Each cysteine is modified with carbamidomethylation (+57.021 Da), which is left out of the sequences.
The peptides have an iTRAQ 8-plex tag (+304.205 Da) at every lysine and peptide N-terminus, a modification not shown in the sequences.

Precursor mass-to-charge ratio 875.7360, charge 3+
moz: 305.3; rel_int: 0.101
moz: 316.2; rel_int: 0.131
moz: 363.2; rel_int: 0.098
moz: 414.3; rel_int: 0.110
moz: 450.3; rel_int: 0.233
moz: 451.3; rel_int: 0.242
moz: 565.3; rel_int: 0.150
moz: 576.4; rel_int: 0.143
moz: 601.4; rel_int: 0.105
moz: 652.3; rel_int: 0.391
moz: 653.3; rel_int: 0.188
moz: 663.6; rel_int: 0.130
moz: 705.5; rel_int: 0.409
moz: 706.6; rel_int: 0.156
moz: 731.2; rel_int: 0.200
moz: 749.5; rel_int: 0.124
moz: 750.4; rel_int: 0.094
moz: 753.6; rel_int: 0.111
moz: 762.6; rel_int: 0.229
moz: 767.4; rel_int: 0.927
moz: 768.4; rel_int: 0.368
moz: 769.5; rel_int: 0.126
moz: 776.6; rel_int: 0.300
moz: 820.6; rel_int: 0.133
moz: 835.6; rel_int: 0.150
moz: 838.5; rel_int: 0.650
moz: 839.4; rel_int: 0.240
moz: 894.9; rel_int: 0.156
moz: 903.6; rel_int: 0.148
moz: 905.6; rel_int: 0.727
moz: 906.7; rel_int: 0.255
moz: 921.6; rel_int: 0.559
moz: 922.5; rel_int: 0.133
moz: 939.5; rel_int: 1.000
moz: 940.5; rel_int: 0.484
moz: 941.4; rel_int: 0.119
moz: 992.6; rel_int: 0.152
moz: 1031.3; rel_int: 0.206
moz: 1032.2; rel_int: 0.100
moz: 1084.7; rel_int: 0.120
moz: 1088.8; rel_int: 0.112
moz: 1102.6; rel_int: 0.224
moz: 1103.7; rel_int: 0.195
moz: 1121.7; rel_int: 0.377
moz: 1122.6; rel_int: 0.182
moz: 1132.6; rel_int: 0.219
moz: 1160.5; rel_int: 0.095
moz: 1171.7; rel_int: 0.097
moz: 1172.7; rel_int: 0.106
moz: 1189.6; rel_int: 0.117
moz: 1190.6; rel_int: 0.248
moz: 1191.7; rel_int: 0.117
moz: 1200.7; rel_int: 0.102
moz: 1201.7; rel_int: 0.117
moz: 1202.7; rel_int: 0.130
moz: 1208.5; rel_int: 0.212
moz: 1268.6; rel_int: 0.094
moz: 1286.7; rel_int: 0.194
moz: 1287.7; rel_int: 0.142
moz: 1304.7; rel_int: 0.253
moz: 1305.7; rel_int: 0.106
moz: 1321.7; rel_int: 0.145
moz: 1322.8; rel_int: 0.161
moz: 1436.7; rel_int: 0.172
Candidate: SALEAESESLDSYTADSDSTSR 99%
Formula: C99[13C]7H169N28[15N]O48
Monoisotopic mass: 2624.1880 Da
Mass error: -0.7 ppm
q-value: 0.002
Measured neutral mass: 2624.186 Da
Residues the ladder does not order: S1-L3, T20-R22
Peaks accounted for:
363.2  y3
450.3  y4
565.3  y5
576.4  b3
652.3  y6
653.3  y6 M+1
705.5  b4
706.6  b4 M+1
762.6  b12++
767.4  y7
768.4  y7 M+1
776.6  b5
838.5  y8
839.4  y8 M+1
905.6  b6
906.7  b6 M+1
939.5  y9
940.5  y9 M+1
992.6  b7
1031.3  b17++
1088.8  b18++
1102.6  y10
1121.7  b8
1122.6  b8 M+1
1189.6  y11
1190.6  b9-H2O
1191.7  b9-H2O M+1
1208.5  b9
1304.7  y12
1305.7  y12 M+1
1321.7  b10
1436.7  b11

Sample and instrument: The sample comes from Rattus rattus. Recorded for this sample: material: INS-1E insulinoma cells; strain: INS-1E. The peptides result from digestion with trypsin. Tandem mass spectra were obtained on LTQ Orbitrap Velos by means of CID fragmentation. The fragment scans are low resolution (about ±0.5 m/z).